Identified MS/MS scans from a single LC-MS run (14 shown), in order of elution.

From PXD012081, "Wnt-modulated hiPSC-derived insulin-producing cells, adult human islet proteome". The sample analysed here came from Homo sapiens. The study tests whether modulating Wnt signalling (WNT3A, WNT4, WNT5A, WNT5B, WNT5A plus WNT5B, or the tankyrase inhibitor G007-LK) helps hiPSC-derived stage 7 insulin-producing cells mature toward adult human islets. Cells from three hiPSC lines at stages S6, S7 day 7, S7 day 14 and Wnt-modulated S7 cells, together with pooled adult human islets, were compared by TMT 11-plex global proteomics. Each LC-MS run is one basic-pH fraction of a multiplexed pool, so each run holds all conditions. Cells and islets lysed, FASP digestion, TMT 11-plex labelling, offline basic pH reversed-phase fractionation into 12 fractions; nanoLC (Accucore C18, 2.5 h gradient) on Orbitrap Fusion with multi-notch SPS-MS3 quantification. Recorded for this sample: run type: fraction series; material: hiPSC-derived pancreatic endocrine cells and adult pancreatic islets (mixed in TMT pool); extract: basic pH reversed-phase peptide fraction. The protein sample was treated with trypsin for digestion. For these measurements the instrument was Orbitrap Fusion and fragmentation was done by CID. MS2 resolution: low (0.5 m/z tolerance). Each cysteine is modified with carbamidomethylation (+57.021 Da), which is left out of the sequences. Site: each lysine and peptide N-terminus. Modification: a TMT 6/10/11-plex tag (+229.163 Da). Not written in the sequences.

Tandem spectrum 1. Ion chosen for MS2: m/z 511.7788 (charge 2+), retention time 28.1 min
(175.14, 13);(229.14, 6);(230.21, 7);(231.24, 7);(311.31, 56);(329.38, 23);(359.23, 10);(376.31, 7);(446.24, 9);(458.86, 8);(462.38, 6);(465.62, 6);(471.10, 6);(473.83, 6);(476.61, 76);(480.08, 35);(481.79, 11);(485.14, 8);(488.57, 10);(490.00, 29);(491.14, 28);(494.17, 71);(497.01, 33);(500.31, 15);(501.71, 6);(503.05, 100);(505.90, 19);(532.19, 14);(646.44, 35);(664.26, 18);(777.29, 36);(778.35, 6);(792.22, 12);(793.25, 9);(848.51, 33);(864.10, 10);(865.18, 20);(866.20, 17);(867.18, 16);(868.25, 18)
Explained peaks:
y1 +R	175.14
y6	664.26
b1 +E	359.23
b2 +S	446.24
b4 +SL	646.44
b5 +M	777.29
b6 +A	848.51
y2-NH3	229.14
parent-H2O^2	503.05
b5 M+1	778.35
Hits:
* ESSLMAR: 99%
Elemental formula: C39[13C]4H76N11[15N]O14S
Share of listed intensity explained: 31%
Source protein: Ral GTPase-activating protein subunit beta (RALGAPB, Q86X10)
Location: 154-160
Taxon: Homo sapiens

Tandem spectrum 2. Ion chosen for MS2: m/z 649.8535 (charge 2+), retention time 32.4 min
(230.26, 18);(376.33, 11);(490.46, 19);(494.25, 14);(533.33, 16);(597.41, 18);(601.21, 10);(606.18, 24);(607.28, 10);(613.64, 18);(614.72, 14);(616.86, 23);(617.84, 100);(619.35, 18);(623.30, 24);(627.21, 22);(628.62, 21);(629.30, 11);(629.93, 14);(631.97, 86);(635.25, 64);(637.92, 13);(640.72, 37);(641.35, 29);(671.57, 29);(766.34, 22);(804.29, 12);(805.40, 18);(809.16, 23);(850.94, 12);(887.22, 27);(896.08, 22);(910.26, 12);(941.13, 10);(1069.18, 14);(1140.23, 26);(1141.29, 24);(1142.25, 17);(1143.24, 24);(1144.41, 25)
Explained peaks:
y1 +K	376.33
y2 +N	490.46
y3 +E	619.35
y4 +F	766.34
b3 +SSE	533.33
b5 +FE	809.16
parent-H2O^2	640.72
Hits:
* SSEFENK: 90%
Elemental formula: C51[13C]8H93N11[15N]2O19
Share of listed intensity explained: 15%
Source protein: Serine-protein kinase ATM (ATM, Q13315)
Location: 2407-2413
Taxon: Homo sapiens

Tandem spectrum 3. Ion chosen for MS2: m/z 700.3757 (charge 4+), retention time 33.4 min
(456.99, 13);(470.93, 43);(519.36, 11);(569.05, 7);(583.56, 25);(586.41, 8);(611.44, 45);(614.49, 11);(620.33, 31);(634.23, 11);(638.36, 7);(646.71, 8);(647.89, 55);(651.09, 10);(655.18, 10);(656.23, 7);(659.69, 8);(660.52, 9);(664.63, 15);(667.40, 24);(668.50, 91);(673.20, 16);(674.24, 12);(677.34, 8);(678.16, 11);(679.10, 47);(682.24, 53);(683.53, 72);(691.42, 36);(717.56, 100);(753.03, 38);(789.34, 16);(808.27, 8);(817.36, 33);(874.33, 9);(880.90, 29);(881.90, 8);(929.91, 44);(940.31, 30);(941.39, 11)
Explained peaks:
y11^2	611.44
y13^2 +PD	717.56
y14^2 +A	753.03
y15^2 +E	817.36
y17^2 +PQ	929.91
y17^3	620.33
b7^2	470.93
b8^2 +P	519.36
b9^2 +Q	583.56
b10^2 +E	647.89
b11^2 +A	683.53
b13^2 +PD	789.34
Hits:
* SRVAPAEPQEAPDSTAAGGSASKR: 90%
Elemental formula: C111[13C]8H198N34[15N]2O41
Share of listed intensity explained: 50%
Source protein: Triokinase/FMN cyclase (TKFC, Q3LXA3)
Location: 350-373
Taxon: Homo sapiens

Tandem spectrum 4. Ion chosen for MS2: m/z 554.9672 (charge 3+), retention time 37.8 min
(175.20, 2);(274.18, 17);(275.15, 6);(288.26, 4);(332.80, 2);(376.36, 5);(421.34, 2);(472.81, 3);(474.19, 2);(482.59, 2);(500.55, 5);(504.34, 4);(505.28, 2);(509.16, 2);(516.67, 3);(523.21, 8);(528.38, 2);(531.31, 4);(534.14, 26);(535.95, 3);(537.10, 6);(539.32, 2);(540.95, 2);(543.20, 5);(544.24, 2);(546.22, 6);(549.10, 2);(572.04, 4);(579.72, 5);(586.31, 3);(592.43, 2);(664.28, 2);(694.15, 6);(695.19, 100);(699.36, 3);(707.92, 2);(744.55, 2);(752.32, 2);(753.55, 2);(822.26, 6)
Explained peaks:
y1 +K	376.36
y2 +Q	504.34
y3 +C	664.28
y3^2	332.80
b3 +QEV	586.31
b4 +I	699.36
y2 M+1	505.28
Hits:
* QEVIGNECQK: 90%
Elemental formula: C64[13C]8H121N17[15N]2O23S
Share of listed intensity explained: 8%
Source protein: Chromodomain-helicase-DNA-binding protein 9 (CHD9, Q3L8U1)
Location: 1639-1648
Taxon: Homo sapiens

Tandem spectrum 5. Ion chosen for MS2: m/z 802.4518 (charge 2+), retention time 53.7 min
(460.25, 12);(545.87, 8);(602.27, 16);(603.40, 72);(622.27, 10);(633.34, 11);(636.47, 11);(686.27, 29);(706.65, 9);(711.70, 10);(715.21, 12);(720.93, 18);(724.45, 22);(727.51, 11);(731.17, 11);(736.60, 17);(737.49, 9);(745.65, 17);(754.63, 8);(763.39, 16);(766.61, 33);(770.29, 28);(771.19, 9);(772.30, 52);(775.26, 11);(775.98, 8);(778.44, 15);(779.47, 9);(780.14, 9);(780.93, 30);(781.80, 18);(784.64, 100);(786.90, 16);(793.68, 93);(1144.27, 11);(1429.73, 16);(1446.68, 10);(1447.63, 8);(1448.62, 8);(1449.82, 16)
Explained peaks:
y5	602.27
y6 +E	731.17
b11	1429.73
b5-NH3	727.51
parent-H2O^2	793.68
Hits:
* SSALREEVQSLR: 90%
Elemental formula: C64[13C]4H119N20[15N]O23
Share of listed intensity explained: 18%
Source protein: Nuclear mitotic apparatus protein 1 (NUMA1, Q14980)
Location: 1287-1298
Taxon: Homo sapiens

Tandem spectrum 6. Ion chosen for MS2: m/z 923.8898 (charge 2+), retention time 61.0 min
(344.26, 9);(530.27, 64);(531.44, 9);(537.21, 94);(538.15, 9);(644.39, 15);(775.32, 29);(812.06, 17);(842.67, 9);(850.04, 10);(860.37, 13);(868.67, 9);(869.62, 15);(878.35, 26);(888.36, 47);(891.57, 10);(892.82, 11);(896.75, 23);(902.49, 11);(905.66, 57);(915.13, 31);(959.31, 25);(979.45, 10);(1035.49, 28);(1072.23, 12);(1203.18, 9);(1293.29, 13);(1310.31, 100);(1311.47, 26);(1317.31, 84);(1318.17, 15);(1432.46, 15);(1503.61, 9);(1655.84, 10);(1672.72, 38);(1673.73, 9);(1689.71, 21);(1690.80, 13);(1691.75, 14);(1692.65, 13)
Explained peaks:
y4	537.21
y7 +FCD	959.31
y10 +NML	1317.31
y11 +D	1432.46
y12 +A	1503.61
b1 +N	344.26
b3 +AD	530.27
b4 +N	644.39
b5 +M	775.32
b6 +L	888.36
b7 +F	1035.49
b12	1672.72
a6	860.37
parent-H2O^2	915.13
b3 M+1	531.44
y4 M+1	538.15
y10 M+1	1318.17
b12 M+1	1673.73
Hits:
* NADNMLFCDSCDR: 99%
Elemental formula: C70[13C]4H116N21[15N]O27S3
Share of listed intensity explained: 55%

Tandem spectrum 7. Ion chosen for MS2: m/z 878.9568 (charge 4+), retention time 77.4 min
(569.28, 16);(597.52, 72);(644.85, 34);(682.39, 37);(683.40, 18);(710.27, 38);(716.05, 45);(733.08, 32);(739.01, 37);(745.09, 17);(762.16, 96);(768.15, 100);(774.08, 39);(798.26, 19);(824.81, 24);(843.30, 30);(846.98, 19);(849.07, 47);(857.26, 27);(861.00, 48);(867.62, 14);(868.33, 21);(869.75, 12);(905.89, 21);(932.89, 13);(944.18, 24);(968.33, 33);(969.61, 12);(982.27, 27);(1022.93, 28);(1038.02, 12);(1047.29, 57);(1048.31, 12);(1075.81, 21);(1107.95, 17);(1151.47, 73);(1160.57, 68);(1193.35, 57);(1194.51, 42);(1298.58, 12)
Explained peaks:
y5	569.28
y7 +DN	798.26
y9 +GL	968.33
y11 +PQ	1193.35
y18^2	932.89
b13^2	824.81
b17^2	1022.93
b17^3	682.39
b18^3 +T	716.05
b19^3 +S	745.09
b20^2 +S	1160.57
b20^3	774.08
b22^3 +PQ	849.07
b24^3 +GL	905.89
b25^3 +D	944.18
b26^3 +N	982.27
b28^3 +PA	1038.02
b29^3 +L	1075.81
y11 M+1	1194.51
Hits:
* QRQPPGTQQSHSSPGEITSSPQGLDNPALLR: 90%
Elemental formula: C145[13C]4H243N46[15N]O51
Share of listed intensity explained: 43%
Source protein: Protein DDI1 homolog 2 (DDI2, Q5TDH0)
Location: 109-139
Taxon: Homo sapiens

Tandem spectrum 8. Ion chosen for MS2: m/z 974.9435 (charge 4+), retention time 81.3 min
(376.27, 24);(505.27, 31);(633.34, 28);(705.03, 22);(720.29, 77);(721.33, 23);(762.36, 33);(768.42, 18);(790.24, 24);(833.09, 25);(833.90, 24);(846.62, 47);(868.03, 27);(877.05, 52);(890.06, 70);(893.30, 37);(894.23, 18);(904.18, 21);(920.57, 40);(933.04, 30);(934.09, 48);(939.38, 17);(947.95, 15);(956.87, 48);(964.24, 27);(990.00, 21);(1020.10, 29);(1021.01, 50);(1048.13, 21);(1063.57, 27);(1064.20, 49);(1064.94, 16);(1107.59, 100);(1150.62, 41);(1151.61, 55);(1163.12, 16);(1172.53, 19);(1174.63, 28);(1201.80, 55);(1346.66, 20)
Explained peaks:
y1 +K	376.27
y2 +E	505.27
y3 +Q	633.34
y4 +E	762.36
y5 +M	893.30
y11^2	768.42
y13^2 +GV	846.62
y14^2 +S	890.06
y18^2	1064.20
y19^2 +S	1107.59
y21^2 +TS	1201.80
b6	720.29
b18-H2O^2	877.05
b19-H2O^2	920.57
b25-H2O^2	1172.53
b6 M+1	721.33
y5 M+1	894.23
Hits:
* TSGSGTPSGSSADSSTSSSSSSSGVFSSSYAMEQEK: 99%
Elemental formula: C151[13C]8H252N40[15N]2O69S
Share of listed intensity explained: 52%
Source protein: Ubiquitin carboxyl-terminal hydrolase 24 (USP24, Q9UPU5)
Location: 1034-1069
Taxon: Homo sapiens

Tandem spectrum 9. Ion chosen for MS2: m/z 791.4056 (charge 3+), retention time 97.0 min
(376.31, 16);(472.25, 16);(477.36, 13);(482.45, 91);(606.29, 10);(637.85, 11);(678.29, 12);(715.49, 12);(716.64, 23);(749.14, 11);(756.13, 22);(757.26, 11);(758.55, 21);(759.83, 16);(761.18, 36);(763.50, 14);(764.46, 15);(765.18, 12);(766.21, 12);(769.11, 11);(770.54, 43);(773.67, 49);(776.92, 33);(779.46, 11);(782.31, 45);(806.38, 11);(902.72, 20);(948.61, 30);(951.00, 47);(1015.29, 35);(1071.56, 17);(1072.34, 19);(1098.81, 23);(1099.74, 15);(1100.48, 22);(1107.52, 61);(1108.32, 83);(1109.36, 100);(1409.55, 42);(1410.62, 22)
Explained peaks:
y1 +K	376.31
y2 +T	477.36
y3 +E	606.29
y4^2 +K	482.45
y11^2	951.00
y12^2 +E	1015.29
b2 +LE	472.25
b4 +GW	715.49
b9	1409.55
b11^2 +KE	948.61
b9 M+1	1410.62
Hits:
* LEGWCCQMDKETK: 99%
Elemental formula: C93[13C]12H169N22[15N]3O30S3
Share of listed intensity explained: 30%
Source protein: Disks large-associated protein 4 (DLGAP4, Q9Y2H0)
Location: 818-830
Taxon: Homo sapiens

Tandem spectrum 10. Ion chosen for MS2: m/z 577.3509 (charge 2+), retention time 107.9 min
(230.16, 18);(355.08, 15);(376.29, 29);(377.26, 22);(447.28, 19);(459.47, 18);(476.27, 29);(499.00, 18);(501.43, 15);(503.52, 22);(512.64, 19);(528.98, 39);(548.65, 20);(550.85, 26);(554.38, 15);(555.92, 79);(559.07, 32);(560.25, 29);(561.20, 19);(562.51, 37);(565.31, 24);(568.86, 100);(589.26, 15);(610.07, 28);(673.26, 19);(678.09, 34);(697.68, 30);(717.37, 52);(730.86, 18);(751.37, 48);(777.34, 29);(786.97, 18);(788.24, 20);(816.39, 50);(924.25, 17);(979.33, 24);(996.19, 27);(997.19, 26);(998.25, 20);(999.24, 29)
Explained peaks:
y4	565.31
y5 +L	678.09
y6 +V	777.34
b2 +FV	476.27
b3 +L	589.26
b4 +Q	717.37
b5 +V	816.39
b6 +Y	979.33
Hits:
* FVLQVYR: 99%
Elemental formula: C53[13C]4H89N12[15N]O12
Share of listed intensity explained: 22%
Source protein: Non-lysosomal glucosylceramidase (GBA2, Q9HCG7)
Location: 624-630
Taxon: Homo sapiens

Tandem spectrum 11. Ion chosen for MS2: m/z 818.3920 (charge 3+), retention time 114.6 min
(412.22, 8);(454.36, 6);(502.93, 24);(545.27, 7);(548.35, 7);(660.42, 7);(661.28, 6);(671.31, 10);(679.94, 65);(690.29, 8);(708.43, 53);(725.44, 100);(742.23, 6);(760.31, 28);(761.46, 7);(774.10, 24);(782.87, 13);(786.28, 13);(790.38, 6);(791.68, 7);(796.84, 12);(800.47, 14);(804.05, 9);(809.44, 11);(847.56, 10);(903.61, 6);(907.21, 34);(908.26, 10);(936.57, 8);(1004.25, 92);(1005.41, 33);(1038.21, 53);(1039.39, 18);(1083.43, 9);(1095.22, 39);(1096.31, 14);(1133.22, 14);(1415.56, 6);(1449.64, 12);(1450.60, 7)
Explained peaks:
y5	545.27
y9	1004.25
y9^2	502.93
y10 +E	1133.22
y12^2 +PQ	679.94
y13 +G	1415.56
y13^2	708.43
y15^2 +FM	847.56
b5	760.31
b7 +FM	1038.21
b8 +G	1095.22
b11 +PQE	1449.64
b11^2	725.44
b18^2	1083.43
b5-H2O	742.23
y12-NH3^2 or y12-H2O^2	671.31
y14^2 or b12^2	774.10
y8 or b6	907.21
b5 M+1	761.46
y9 M+1	1005.41
b7 M+1	1039.39
b8 M+1	1096.31
b11 M+1	1450.60
Hits:
* SQESVFMGPQEPSCDSGILR: 99%
Elemental formula: C100[13C]4H166N27[15N]O36S2
Share of listed intensity explained: 81%
Source protein: Transmembrane protein 236 (TMEM236, Q5W0B7)
Location: 207-226
Taxon: Homo sapiens

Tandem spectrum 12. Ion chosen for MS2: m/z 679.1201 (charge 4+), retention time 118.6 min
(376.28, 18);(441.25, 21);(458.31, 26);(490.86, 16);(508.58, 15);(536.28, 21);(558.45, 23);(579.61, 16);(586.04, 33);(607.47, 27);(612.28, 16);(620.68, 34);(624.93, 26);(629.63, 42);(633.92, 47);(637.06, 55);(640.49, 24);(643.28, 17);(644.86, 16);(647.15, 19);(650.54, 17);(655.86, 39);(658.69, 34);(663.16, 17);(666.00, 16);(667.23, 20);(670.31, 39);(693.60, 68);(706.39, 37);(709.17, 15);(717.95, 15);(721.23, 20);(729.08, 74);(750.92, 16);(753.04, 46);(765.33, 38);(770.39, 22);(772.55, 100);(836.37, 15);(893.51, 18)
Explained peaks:
y4	458.31
y7^2 +AEK	508.58
y9^2 +AA	579.61
y10^2 +D	637.06
y11^2 +I	693.60
y12^2 +A	729.08
y13^2 +S	772.55
y14^2 +Q	836.37
y15^2 +N	893.51
y16^3 +Y	650.54
b5	765.33
y4-NH3	441.25
b10-H2O^2	655.86
Hits:
* TVTSFYNQSAIDAAAEKPSVR: 99%
Elemental formula: C114[13C]8H195N29[15N]2O38
Share of listed intensity explained: 43%
Source protein: Branched-chain alpha-ketoacid dehydrogenase kinase (BCKDK, O14874)
Location: 49-69
Taxon: Homo sapiens

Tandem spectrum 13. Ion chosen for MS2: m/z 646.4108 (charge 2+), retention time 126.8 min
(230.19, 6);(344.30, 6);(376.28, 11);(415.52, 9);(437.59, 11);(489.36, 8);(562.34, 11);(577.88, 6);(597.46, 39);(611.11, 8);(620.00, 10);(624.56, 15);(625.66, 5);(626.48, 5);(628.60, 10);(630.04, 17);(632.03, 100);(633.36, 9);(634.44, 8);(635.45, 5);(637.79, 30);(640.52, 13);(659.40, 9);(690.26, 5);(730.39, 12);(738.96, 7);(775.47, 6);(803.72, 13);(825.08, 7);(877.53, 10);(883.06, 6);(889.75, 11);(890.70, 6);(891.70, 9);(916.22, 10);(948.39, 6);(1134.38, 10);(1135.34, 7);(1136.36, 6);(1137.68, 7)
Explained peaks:
y1 +K	376.28
y2 +L	489.36
y4 +GL	659.40
y5 +A	730.39
y6 +F	877.53
b1 +N	344.30
b2 +A	415.52
b3 +F	562.34
b4 +A	633.36
b5 +G	690.26
a6	775.47
parent-H2O^2	637.79
Hits:
* NAFAGLLK: 99%
Elemental formula: C55[13C]8H104N12[15N]2O14
Share of listed intensity explained: 26%
Source protein: Leucine-rich repeat transmembrane neuronal protein 4 (LRRTM4, Q86VH4)
Location: 199-206
Taxon: Homo sapiens

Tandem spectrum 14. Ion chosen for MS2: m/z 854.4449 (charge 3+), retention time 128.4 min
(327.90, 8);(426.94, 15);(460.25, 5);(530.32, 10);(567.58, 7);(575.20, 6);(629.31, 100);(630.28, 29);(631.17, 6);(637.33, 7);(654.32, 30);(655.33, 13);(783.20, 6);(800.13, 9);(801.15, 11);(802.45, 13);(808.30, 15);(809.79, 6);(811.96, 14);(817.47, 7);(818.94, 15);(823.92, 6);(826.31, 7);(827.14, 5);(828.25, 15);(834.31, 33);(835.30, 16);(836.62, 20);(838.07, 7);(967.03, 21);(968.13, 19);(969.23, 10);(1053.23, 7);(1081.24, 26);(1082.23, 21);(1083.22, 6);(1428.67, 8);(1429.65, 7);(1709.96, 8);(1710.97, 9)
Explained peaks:
y4	460.25
y6 +PP	654.32
y6^2	327.90
y8^2 +PT	426.94
y11^2 +PAI	567.58
y19^2	967.03
b3 +DNA	530.32
b4 +V	629.31
b12	1428.67
b15 +PAI	1709.96
y6-NH3	637.33
b4 M+1	630.28
y6 M+1	655.33
b12 M+1	1429.65
b15 M+1	1710.97
Hits:
* DNAVPGAPSFQDPAIPTPPPSTR: 90%
Elemental formula: C111[13C]4H178N29[15N]O36
Share of listed intensity explained: 48%
Source protein: Homeobox and leucine zipper protein Homez (HOMEZ, Q8IX15)
Location: 421-443
Taxon: Homo sapiens